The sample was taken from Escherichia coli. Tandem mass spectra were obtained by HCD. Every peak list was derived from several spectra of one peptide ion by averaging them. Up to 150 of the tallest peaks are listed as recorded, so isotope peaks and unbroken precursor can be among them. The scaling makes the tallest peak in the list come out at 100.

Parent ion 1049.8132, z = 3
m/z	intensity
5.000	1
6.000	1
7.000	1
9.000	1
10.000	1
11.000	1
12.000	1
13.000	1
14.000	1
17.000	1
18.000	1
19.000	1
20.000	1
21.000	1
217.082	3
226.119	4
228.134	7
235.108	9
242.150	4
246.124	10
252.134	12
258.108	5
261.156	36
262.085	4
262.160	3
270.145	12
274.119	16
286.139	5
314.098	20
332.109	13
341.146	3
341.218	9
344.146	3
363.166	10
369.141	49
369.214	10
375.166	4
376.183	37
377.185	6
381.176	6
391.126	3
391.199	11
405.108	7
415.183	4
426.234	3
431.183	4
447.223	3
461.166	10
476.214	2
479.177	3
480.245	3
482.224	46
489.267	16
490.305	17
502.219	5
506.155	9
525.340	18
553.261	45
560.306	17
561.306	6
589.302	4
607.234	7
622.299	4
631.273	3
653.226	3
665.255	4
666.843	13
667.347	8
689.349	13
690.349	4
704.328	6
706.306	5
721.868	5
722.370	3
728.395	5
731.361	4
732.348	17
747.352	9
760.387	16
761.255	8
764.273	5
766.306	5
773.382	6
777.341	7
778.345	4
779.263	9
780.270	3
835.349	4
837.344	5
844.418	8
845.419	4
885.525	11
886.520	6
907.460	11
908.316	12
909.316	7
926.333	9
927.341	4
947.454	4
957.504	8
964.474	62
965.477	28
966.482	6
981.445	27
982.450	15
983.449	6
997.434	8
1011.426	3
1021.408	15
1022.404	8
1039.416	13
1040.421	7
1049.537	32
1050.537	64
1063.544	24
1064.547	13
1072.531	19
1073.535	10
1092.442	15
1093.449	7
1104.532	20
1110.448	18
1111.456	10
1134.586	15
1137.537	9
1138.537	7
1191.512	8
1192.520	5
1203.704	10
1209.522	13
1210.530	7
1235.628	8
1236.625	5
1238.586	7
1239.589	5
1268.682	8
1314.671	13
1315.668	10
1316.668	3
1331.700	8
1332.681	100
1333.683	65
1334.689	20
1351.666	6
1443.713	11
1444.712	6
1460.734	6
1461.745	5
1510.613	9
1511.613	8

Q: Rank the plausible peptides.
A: SWTC(cam)EDFLAVDESFQPTAVGFAEALN(deam)NK (strong)

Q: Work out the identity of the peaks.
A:
1332.681,y13
1333.683,y13 isotope
964.474,y9
376.183,y3
261.156,y2
965.477,y9 isotope
1063.544,y10
1334.689,y13 2nd isotope
314.098,int. DES-H2O
1110.448,b9
560.306,y5
274.119,b2
489.267,y4
760.387,y7
1134.586,y11
1021.408,b8-H2O
1092.442,b9-H2O
332.109,int. DES
1209.522,b10
689.349,y6
1039.416,b8
1314.671,y13-H2O
666.843,y13^2
1064.547,y10 isotope
270.145,int. PTA
252.134,int. PTA-H2O
908.316,b7-H2O
1443.713,y14-NH3
907.460,y8
363.166,int. SFQ
1315.668,y13-H2O isotope
246.124,a2
369.214,int. PTAV
1111.456,b9 isotope
506.155,int. TC(cam)ED
926.333,b7
235.108,int. SF
779.263,b6
1235.628,y12
1191.512,b10-H2O
761.255,b6-H2O
1022.404,b8-H2O isotope
667.347,y13^2 isotope
405.108,int. C(cam)ED
1210.530,b10 isotope
1093.449,b9-H2O isotope
228.134,int. AVG
909.316,b7-H2O isotope
1040.421,b8 isotope
1444.712,y14-NH3 isotope
966.482,y9 2nd isotope
377.185,y3 isotope
561.306,y5 isotope
1460.734,y14
721.868,y14-H2O^2
286.139,int. AVD
1461.745,y14 isotope
1192.520,b10-H2O isotope
1236.625,y12 isotope
226.119,int. QP
262.085,int. TC(cam)
947.454,y9-NH3
375.166,b3
690.349,y6 isotope
415.183,int. AVDE
431.183,int. VDES
927.341,b7 isotope
722.370,y14-H2O^2 isotope
217.082,int. ES
1011.426,a8
344.146,int. VDE
1316.668,y13-H2O 2nd isotope
262.160,y2 isotope
391.126,int. TC(cam)E
426.234,int. PTAVG
479.177,int. DESF
447.223,int. DFLA
780.270,b6 isotope

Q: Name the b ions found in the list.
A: b2, b3, b6, b7, b8, b9 and b10.